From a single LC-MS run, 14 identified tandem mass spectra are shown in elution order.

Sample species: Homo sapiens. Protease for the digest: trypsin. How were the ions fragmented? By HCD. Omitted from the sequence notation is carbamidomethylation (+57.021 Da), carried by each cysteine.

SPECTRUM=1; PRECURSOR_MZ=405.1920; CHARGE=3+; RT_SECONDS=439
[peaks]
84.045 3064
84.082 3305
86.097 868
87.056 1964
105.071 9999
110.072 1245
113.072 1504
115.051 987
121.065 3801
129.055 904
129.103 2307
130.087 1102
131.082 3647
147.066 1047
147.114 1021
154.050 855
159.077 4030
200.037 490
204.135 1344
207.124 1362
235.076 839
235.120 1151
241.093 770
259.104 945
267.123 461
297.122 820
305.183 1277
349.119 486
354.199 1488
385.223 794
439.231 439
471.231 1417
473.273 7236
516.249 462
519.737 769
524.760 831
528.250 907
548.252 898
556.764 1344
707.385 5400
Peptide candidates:
1) TGNSM[+15.9949]PHPATGK | secure, 99%
Modifications: oxidation on M5
Source protein: Treacle protein (TCOF1, Q13428)
Position in protein: 135-146
Fragment assignments: 147.114 is y1 | 204.135 is y2 | 305.183 is y3 | 473.273 is y5 | 707.385 is y7 | 354.199 is y7++ | 471.231 is y9++ | 528.250 is y10++ | 556.764 is y11++ | 159.077 is b2 | 129.103 is y1-H2O | 130.087 is y1-NH3 | 439.231 is y9-CH4SO++ | 519.737 is y10-NH3++ | 524.760 is y11-CH4SO++ | 548.252 is y11-NH3++ | 131.082 is a2 | 207.124 is int PH-CO | 235.076 is int SM[+15.9949] | 235.120 is int PH | 241.093 is int GNS-H2O | 259.104 is int GNS | 349.119 is int NSM[+15.9949] | 84.082 is imm. K-NH3 | 87.056 is imm. N | 110.072 is imm. H

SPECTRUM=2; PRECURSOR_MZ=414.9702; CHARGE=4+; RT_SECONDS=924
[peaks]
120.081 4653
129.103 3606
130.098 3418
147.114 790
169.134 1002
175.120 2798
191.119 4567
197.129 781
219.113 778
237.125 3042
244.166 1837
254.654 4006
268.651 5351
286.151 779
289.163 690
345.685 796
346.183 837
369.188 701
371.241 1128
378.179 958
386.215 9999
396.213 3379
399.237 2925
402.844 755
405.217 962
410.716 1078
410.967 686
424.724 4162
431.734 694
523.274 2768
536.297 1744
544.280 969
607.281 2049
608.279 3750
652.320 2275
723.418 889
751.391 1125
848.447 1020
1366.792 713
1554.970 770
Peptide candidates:
1) RELHATTPVEHPNR | secure, 99%
Modifications: none
Source protein: Methylcytosine dioxygenase TET1 (TET1, Q8NFU7)
Position in protein: 2025-2038
Fragment assignments: 175.120 is y1 | 289.163 is y2 | 386.215 is y3 | 523.274 is y4 | 652.320 is y5 | 751.391 is y6 | 848.447 is y7 | 424.724 is y7++ | 286.151 is b2 | 399.237 is b3 | 536.297 is b4 | 268.651 is b4++ | 405.217 is b7++ | 369.188 is y3-NH3 | 191.119 is b3-H2O++ | 345.685 is b6-H2O++ | 346.183 is b6-NH3++ | 396.213 is b7-H2O++ | 371.241 is a3 | 410.716 is p-NH3++++ | 169.134 is int PV-CO | 197.129 is int PV | 410.967 is p-NH3++++ isotope

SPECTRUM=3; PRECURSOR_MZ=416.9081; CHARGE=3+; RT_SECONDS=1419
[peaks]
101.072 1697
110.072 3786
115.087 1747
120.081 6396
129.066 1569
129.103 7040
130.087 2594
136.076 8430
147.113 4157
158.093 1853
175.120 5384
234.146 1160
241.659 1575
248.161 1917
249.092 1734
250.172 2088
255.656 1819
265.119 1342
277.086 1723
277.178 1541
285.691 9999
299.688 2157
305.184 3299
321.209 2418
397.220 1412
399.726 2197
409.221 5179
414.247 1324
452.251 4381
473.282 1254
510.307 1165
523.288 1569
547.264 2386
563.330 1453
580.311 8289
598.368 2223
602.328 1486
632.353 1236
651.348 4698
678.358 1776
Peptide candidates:
1) KRELAAGAFGTK | secure, 99%
Modifications: none
Source protein: Helicase-like transcription factor (HLTF, Q14527)
Position in protein: 977-988
Fragment assignments: 147.113 is y1 | 248.161 is y2 | 305.184 is y3 | 452.251 is y4 | 523.288 is y5 | 580.311 is y6 | 651.348 is y7 | 414.247 is b3 | 598.368 is b5 | 299.688 is b5++ | 129.103 is y1-H2O | 130.087 is y1-NH3 | 397.220 is b3-NH3 | 510.307 is b4-NH3 | 255.656 is b4-NH3++ | 120.081 is imm. F

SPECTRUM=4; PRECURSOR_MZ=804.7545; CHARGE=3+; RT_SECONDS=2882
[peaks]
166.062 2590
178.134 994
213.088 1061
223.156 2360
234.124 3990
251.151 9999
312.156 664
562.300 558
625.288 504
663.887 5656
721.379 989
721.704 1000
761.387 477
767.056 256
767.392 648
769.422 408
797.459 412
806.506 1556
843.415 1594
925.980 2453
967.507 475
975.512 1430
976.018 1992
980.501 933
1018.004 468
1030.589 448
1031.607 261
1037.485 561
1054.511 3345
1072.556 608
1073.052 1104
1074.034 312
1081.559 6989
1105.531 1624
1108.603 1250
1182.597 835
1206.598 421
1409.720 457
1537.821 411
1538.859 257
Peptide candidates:
1) LHPDVPTDKNLKPNPNWNQGK | probable, 90%
Modifications: none
Source protein: BCL-6 corepressor (BCOR, Q6W2J9)
Position in protein: 775-795
Fragment assignments: 843.415 is y7 | 1054.511 is y9 | 1182.597 is y10 | 1409.720 is y12 | 1537.821 is y13 | 769.422 is y13++ | 925.980 is y16++ | 975.512 is y17++ | 1081.559 is y19++ | 767.056 is y20+++ | 251.151 is b2 | 562.300 is b5 | 1037.485 is y9-NH3 | 1072.556 is y19-H2O++ | 1073.052 is y19-NH3++ | 223.156 is a2 | 213.088 is int PD | 312.156 is int PDV | 625.288 is int PDVPTD | 767.392 is y20+++ isotope | 976.018 is y17++ isotope

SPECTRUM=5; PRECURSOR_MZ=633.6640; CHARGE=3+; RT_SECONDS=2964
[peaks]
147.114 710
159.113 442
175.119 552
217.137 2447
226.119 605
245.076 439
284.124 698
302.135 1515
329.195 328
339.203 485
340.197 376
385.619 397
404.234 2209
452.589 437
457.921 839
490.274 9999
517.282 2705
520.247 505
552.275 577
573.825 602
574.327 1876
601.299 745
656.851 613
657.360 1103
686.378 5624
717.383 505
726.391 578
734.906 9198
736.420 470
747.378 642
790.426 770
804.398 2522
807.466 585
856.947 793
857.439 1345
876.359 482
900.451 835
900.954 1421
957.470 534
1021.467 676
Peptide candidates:
1) VSDEPPQLPEPQPRPGR | secure, 99%
Modifications: none
Source protein: ATP-dependent DNA helicase Q4 (RECQL4, O94761)
Position in protein: 155-171
Fragment assignments: 175.119 is y1 | 329.195 is y3 | 807.466 is y7 | 404.234 is y7++ | 517.282 is y9++ | 573.825 is y10++ | 686.378 is y12++ | 734.906 is y13++ | 856.947 is y15++ | 900.451 is y16++ | 302.135 is b3 | 790.426 is y7-NH3 | 726.391 is y13-NH3++ | 284.124 is b3-H2O | 159.113 is a2 | 226.119 is int PQ | 245.076 is int DE | 339.203 is int PQL | 900.954 is y16++ isotope

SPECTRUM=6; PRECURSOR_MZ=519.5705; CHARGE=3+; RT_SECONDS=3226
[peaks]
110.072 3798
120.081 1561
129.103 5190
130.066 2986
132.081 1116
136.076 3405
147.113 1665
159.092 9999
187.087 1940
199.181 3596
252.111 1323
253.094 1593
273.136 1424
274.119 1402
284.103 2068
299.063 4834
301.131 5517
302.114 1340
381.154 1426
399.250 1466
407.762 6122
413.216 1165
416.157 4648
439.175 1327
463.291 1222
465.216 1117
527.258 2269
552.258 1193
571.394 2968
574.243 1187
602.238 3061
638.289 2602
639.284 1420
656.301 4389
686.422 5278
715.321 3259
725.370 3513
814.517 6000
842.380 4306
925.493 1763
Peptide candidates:
1) YHDWLWENHEK | secure, 99%
Modifications: none
Source protein: Methyl-CpG-binding domain protein 4 (MBD4, O95243)
Position in protein: 566-576
Fragment assignments: 147.113 is y1 | 413.216 is y3 | 527.258 is y4 | 656.301 is y5 | 842.380 is y6 | 465.216 is y10+++ | 301.131 is b2 | 416.157 is b3 | 602.238 is b4 | 715.321 is b5 | 129.103 is y1-H2O | 638.289 is y5-H2O | 273.136 is a2 | 574.243 is a4 | 252.111 is int NH | 253.094 is int HD | 274.119 is int DW-CO | 302.114 is int DW | 381.154 is int ENH | 439.175 is int HDW | 552.258 is int HDWL | 110.072 is imm. H | 136.076 is imm. Y | 159.092 is imm. W

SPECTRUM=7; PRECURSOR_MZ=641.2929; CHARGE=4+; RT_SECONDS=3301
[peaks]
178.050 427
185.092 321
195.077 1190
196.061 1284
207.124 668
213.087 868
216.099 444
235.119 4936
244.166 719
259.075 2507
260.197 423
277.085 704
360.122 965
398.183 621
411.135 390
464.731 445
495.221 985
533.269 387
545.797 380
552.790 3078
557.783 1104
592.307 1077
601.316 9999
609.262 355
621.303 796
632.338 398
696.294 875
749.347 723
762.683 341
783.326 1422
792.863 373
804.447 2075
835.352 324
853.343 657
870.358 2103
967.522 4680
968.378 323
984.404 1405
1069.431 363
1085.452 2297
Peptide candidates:
1) EM[+15.9949]TNSSSNHLEDPHYSELTNLK | probable, 90%
Modifications: oxidation on M2
Source protein: BCL-6 corepressor (BCOR, Q6W2J9)
Position in protein: 1174-1195
Fragment assignments: 260.197 is y2 | 804.447 is y7 | 967.522 is y8 | 552.790 is y9++ | 601.316 is y10++ | 762.683 is y20+++ | 277.085 is b2 | 592.307 is y10-H2O++ | 213.087 is b2-CH4SO | 259.075 is b2-H2O | 360.122 is b3-H2O | 207.124 is int PH-CO | 216.099 is int TN | 235.119 is int PH | 398.183 is int PHY | 495.221 is int HLED

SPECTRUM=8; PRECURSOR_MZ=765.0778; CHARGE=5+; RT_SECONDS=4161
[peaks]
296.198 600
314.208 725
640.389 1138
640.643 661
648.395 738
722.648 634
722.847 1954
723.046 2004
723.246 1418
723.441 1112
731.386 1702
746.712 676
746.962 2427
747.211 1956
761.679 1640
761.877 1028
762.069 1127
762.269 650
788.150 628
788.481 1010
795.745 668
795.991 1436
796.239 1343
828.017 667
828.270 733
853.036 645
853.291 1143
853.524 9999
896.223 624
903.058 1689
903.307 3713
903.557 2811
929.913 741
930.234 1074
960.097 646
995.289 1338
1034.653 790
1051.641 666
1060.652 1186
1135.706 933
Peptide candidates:
1) LVTVTKPVPVTKPVTVSRPIVVSKPVTVSRPIAISR | probable, 90%
Modifications: none
Source protein: Zinc finger protein 512B (ZNF512B, Q96KM6)
Position in protein: 281-316
Fragment assignments: 648.395 is y12++ | 960.097 is y18++ | 788.150 is y22+++ | 853.524 is y24+++ | 896.223 is y25+++ | 929.913 is y26+++ | 1060.652 is y30+++ | 722.648 is y34^5 | 314.208 is b3 | 1135.706 is b11 | 903.058 is y17-NH3++ | 296.198 is b3-H2O | 761.679 is p-NH3^5 | 722.847 is y34^5 isotope | 723.046 is y34^5 2nd isotope | 723.246 is y34^5 3rd isotope | 761.877 is p-NH3^5 isotope | 788.481 is y22+++ isotope | 903.557 is y17-NH3++ isotope

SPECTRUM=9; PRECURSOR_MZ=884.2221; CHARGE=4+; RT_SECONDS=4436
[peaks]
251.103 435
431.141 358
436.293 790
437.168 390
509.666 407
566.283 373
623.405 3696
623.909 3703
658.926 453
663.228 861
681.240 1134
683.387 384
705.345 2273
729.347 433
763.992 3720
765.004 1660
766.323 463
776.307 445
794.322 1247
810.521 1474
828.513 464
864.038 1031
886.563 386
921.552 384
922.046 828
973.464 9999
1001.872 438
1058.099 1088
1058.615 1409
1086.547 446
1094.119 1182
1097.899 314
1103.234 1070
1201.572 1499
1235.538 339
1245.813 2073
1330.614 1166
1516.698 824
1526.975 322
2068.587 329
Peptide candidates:
1) ILSSMGNDDKSSIAGSEDAEPLAPPIKPIKPVTR | probable, 90%
Modifications: none
Source protein: Histone-lysine N-methyltransferase 2A (KMT2A, Q03164)
Position in protein: 1104-1137
Fragment assignments: 810.521 is y7 | 1245.813 is y11 | 623.405 is y11++ | 658.926 is y12++ | 1526.975 is y14 | 763.992 is y14++ | 509.666 is y14+++ | 828.513 is y15++ | 864.038 is y16++ | 921.552 is y17++ | 1058.099 is y20++ | 1103.234 is y32+++ | 1235.538 is b12 | 1330.614 is b13-H2O | 436.293 is int PPIK | 623.909 is y11++ isotope | 922.046 is y17++ isotope
Another precursor seems to contribute: SYGEEDIPFYSSSTGK/2 at m/z 883.89, with 251.103 is b2 | 437.168 is b4 | 566.283 is y6 | 681.240 is b6 | 729.347 is y7 | 794.322 is b7 | 973.464 is y9 | 1086.547 is y10 | 1201.572 is y11

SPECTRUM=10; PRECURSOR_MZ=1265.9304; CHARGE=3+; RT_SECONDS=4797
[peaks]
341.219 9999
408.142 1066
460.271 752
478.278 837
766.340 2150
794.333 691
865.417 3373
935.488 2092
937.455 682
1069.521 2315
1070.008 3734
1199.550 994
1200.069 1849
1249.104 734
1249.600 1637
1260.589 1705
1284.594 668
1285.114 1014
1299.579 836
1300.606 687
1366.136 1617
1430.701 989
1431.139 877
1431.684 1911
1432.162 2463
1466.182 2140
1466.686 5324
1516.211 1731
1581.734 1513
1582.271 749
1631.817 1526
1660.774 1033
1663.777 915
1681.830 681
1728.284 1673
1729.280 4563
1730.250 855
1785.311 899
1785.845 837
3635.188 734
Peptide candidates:
1) VKDEYMVAEYAVEMPHSSVGGSHLEDASGEIHPPK | probable, 90%
Modifications: none
Source protein: Zinc finger protein 148 (ZNF148, Q9UQR1)
Position in protein: 355-389
Fragment assignments: 341.219 is y3 | 478.278 is y4 | 935.488 is y9 | 1069.521 is y21++ | 1199.550 is y23++ | 1249.104 is y24++ | 1284.594 is y25++ | 1366.136 is y26++ | 1466.182 is y28++ | 766.340 is b6 | 865.417 is b7 | 1299.579 is b11 | 1431.139 is b26++ | 1466.686 is b27++ | 1728.284 is b32++ | 1300.606 is b24-NH3++ | 408.142 is int DEY | 1249.600 is y24++ isotope

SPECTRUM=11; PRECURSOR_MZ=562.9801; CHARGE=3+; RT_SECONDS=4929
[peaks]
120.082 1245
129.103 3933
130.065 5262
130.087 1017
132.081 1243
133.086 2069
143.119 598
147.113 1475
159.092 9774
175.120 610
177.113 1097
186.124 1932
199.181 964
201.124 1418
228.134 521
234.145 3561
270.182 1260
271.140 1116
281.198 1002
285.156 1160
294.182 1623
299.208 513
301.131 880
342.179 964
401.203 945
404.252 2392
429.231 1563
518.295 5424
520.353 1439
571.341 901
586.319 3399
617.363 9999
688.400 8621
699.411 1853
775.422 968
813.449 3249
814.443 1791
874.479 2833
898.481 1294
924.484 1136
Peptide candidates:
1) GKLTADINWAVNGISK | secure, 99%
Modifications: none
Source protein: DNA-directed RNA polymerase I subunit RPA2 (POLR1B, Q9H9Y6)
Position in protein: 112-127
Fragment assignments: 147.113 is y1 | 234.145 is y2 | 404.252 is y4 | 518.295 is y5 | 617.363 is y6 | 688.400 is y7 | 874.479 is y8 | 186.124 is b2 | 299.208 is b3 | 586.319 is b6 | 699.411 is b7 | 813.449 is b8 | 129.103 is y1-H2O | 130.087 is y1-NH3 | 429.231 is y8-NH3++ | 281.198 is b3-H2O | 201.124 is int IS | 228.134 is int IN | 271.140 is int VNG | 285.156 is int AVN | 301.131 is int NW | 342.179 is int AVNG | 401.203 is int LTAD | 159.092 is imm. W

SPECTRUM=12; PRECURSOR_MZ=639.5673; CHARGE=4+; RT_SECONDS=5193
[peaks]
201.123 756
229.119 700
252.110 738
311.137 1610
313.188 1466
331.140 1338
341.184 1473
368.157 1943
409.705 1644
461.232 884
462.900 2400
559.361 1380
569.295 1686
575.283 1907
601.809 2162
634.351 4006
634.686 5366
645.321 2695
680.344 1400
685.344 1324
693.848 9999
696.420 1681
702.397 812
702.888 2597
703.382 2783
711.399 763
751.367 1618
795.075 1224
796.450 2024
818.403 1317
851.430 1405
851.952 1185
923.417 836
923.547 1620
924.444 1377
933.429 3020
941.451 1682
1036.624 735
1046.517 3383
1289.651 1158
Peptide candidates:
1) GDGFIHNLSLDPSGVLDDKNGEQK | secure, 99%
Modifications: none
Source protein: Probable helicase senataxin (SETX, Q7Z333)
Position in protein: 834-857
Fragment assignments: 461.232 is y4 | 575.283 is y5 | 703.382 is y6 | 818.403 is y7 | 409.705 is y7++ | 933.429 is y8 | 1046.517 is y9 | 601.809 is y11++ | 1289.651 is y12 | 645.321 is y12++ | 693.848 is y13++ | 462.900 is y13+++ | 751.367 is y14++ | 851.430 is y16++ | 795.075 is y22+++ | 941.451 is b9 | 685.344 is y13-NH3++ | 201.123 is int LS | 229.119 is int LD | 252.110 is int HN | 341.184 is int PSGV | 569.295 is int PSGVLD

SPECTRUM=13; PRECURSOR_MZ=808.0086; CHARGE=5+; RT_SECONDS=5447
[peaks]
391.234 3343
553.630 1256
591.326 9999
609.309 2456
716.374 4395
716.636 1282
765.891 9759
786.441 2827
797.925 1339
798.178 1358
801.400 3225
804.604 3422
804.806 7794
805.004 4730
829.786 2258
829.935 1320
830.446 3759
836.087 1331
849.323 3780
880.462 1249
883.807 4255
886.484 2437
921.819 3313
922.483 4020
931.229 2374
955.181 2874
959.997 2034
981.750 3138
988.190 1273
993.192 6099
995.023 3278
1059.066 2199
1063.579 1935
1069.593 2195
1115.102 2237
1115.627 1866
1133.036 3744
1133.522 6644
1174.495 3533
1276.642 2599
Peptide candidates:
1) GGSDDSSKDPIDVNYEKLKTDIKVVDRDSEEAEIIR | probable, 90%
Modifications: none
Source protein: Poly [ADP-ribose] polymerase 1 (PARP1, P09874)
Position in protein: 780-815
Fragment assignments: 609.309 is y10++ | 765.891 is y13++ | 829.935 is y14++ | 553.630 is y14+++ | 886.484 is y15++ | 591.326 is y15+++ | 1115.102 is y19++ | 786.441 is y20+++ | 883.807 is y22+++ | 921.819 is y23+++ | 993.192 is y25+++ | 849.323 is b9 | 1174.495 is b12 | 1133.036 is b21++ | 836.087 is b23+++ | 804.604 is p-NH3^5 | 804.806 is p-NH3^5 isotope | 805.004 is p-NH3^5 2nd isotope

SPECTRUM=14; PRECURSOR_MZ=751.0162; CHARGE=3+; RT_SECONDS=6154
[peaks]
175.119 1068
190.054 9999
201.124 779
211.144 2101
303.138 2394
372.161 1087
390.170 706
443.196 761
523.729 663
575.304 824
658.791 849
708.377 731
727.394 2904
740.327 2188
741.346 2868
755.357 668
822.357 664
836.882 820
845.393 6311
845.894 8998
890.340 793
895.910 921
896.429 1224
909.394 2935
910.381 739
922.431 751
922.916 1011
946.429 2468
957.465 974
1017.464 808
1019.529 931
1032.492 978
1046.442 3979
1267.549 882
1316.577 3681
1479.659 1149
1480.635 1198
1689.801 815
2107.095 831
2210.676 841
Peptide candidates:
1) [+42.0106]-M[+15.9949]LSATPLYGNVHSWMNSER | secure, 99%
Modifications: acetylation on the N-terminus and oxidation on M1
Source protein: BCL-6 corepressor (BCOR, Q6W2J9)
Position in protein: 1-19
Fragment assignments: 175.119 is y1 | 822.357 is y6 | 909.394 is y7 | 1046.442 is y8 | 523.729 is y8++ | 1316.577 is y11 | 658.791 is y11++ | 1479.659 is y12 | 740.327 is y12++ | 1689.801 is y14 | 845.393 is y14++ | 895.910 is y15++ | 190.054 is b1 | 303.138 is b2 | 390.170 is b3 | 836.882 is y14-NH3++ | 922.431 is y16-H2O++ | 922.916 is y16-NH3++ | 372.161 is b3-H2O | 443.196 is b4-H2O | 201.124 is int LS | 211.144 is int PL | 845.894 is y14++ isotope